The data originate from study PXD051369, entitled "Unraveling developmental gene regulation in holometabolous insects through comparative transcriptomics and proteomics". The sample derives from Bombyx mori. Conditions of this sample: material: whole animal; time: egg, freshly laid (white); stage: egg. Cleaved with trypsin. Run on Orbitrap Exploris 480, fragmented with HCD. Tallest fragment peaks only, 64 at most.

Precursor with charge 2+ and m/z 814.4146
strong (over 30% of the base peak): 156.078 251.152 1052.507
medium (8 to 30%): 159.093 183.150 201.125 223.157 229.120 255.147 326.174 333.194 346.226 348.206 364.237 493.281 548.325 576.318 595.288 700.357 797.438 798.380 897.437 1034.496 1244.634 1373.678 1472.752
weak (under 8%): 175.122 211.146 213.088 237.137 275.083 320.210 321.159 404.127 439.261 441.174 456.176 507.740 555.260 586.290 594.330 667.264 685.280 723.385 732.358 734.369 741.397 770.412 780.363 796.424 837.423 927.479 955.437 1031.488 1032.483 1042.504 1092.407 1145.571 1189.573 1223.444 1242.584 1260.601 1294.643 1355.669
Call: VEPLHPDQDQTLVH
Posterior probability: 0.99
Chemical formula: C71H110N20O24
Theoretical neutral mass: 1626.8002 Da
Matched intensity: 64%
Cleavages seen: 8 of 13
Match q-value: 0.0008
Observed mass: 1626.815 Da
Peptide ends: one end was not made by the enzyme
Stretches of unproven order: V1-E2, P6-D9, Q10-T11
Annotation:
156.078 → y1+
183.150 → internal-PL-CO
201.125 → a2+
211.146 → internal-PL
213.088 → internal-PD
223.157 → internal-LH-CO
229.120 → b2+
237.137 → y2-H2O+
251.152 → internal-LH
255.147 → y2+
326.174 → b3+
348.206 → internal-PLH
439.261 → b4+
456.176 → internal-PDQD
548.325 → a5+
576.318 → b5+
595.288 → y10++
685.280 → internal-PDQDQT
700.357 → y12++
1031.488 → b9+
1034.496 → y9-H2O+
1052.507 → y9+
1189.573 → y10+
1242.584 → b11-H2O+
1260.601 → b11+
1355.669 → b12-H2O+
1373.678 → b12+
1472.752 → b13+